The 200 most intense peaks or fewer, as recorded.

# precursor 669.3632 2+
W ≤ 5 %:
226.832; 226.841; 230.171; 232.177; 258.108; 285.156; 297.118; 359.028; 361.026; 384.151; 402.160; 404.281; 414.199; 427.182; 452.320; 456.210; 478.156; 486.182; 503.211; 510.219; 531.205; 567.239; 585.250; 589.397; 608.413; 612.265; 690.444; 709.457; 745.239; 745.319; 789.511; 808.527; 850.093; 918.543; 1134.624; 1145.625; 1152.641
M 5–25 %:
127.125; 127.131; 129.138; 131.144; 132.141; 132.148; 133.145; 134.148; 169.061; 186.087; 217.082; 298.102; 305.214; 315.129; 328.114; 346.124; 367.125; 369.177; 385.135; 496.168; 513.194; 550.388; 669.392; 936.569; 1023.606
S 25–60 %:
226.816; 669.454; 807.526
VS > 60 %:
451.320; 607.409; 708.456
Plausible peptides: {"GQESEVTGVK(tmtpro)": "99%"}
Modifications: a TMTpro tag on K10
Molecular formula: C50[13C]7H97N13[15N]2O21
Precursor mass error: -3.0 ppm
Order taken from the database: G1-Q2
Annotation: reporter ion (127.125) | reporter ion (127.131) | reporter ion (129.138) | reporter ion (131.144) | reporter ion (132.141) | reporter ion (132.148) | reporter ion (133.145) | reporter ion (134.148) | b2-17 (169.061) | b2 (186.087) | internal ES (217.082) | internal QE (258.108) | b3-18 (297.118) | b3-17 (298.102) | whole tag (305.214) | b3 (315.129) | internal ESE-18 (328.114) | internal ESE (346.124) | b4-18 (384.151) | b4-17 (385.135) | b4 (402.160) | y1 (451.320) | y1+i (452.320) | a5 (503.211) | b5-18 (513.194) | b5 (531.205) | y2 (550.388) | y3-18 (589.397) | y3 (607.409) | y3+i (608.413) | b6-18 (612.265) | y4-18 (690.444) | y4 (708.456) | y4+i (709.457) | y5-18 (789.511) | y5 (807.526) | y5+i (808.527) | y6 (936.569) | y7 (1023.606) | y8-18 (1134.624) | y8 (1152.641)

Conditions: The protease used was trypsin. Run on Orbitrap Fusion Lumos.